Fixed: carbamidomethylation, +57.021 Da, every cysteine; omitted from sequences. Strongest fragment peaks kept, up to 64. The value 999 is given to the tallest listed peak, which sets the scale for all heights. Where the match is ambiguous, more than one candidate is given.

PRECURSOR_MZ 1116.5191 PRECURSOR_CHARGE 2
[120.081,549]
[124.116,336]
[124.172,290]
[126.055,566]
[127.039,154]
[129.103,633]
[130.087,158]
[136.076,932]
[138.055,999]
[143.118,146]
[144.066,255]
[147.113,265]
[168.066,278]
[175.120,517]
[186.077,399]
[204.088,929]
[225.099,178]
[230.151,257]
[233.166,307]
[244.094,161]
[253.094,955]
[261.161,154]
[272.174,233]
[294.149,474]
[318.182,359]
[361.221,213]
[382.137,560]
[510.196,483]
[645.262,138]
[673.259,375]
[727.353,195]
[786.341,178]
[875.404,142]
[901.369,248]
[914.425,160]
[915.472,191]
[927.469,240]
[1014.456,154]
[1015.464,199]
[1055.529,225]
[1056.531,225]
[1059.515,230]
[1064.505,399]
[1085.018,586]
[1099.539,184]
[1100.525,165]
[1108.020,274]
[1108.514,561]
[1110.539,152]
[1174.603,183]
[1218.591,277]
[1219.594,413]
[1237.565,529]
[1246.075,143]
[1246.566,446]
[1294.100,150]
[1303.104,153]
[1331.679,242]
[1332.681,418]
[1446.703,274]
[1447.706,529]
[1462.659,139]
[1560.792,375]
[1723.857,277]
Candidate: DHEQYIDLYQSINHDVSR, 0.99
Modified residues: none
Monoisotopic mass: 2231.0243 Da
Precursor mass error: -0.3 ppm
Explained intensity: 37%
Backbone bonds with an ion: 12 of 17
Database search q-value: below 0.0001
Stretches of unproven order: D1-H2, S11-I12, N13-D15, V16-S17
Fragment assignments: 136.076: immonium Y, 175.120: y1+, 225.099: a2+, 253.094: b2+, 361.221: y3+, 382.137: b3+, 510.196: b4+, 645.262: a5+, 673.259: b5+, 727.353: y6+, 786.341: b6+, 901.369: b7+, 927.469: y8+, 1014.456: b8+, 1055.529: y9+, 1056.531: y9+ isotope, 1108.020: precursor-NH3++, 1108.514: precursor-NH3++ isotope, 1218.591: y10+, 1219.594: y10+ isotope, 1331.679: y11+, 1446.703: y12+

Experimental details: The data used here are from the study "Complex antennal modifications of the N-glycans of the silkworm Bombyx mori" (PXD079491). The sample under study is from Bombyx mori. Conditions of this sample: extract: HILIC glycopeptide enrichment, trypsin in-solution digest. Proteolytic enzyme: trypsin. MS instrument: Q Exactive HF | fragmentation: HCD.